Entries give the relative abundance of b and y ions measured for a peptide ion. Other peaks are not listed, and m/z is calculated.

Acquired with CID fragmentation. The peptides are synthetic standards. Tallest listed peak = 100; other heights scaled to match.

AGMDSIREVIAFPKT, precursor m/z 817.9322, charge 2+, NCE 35
248.160	1	y2
345.213	15	y3
492.282	6	y4
536.776	1	b10 2+
563.319	6	y5
572.295	2	b11 2+
575.249	3	b6
630.869	12	y11 2+
676.403	4	y6
688.383	2	y12 2+
694.356	1	b13 2+
731.350	3	b7
753.903	3	y13 2+
758.403	14	b14 2+
775.471	2	y7
782.414	1	y14 2+
860.393	3	b8
959.461	8	b9
1060.615	2	y9
1072.546	21	b10
1143.583	30	b11
1290.651	100	b12

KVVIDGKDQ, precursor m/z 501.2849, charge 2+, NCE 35
228.171	17	b2
262.103	7	y2
327.239	8	b3
370.737	3	b7 2+
390.198	3	y3
428.250	8	b8 2+
437.237	4	y8 2+
440.323	24	b4
447.220	26	y4
555.350	19	b5
562.247	33	y5
612.372	6	b6
675.331	34	y6
740.466	13	b7
774.399	100	y7
855.493	12	b8
873.468	32	y8

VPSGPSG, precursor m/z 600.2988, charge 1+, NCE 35
197.128	3	b2
260.124	25	y3
284.160	5	b3
317.146	12	y4
341.182	11	b4
404.178	11	y5
438.235	5	b5
501.230	100	y6
525.267	9	b6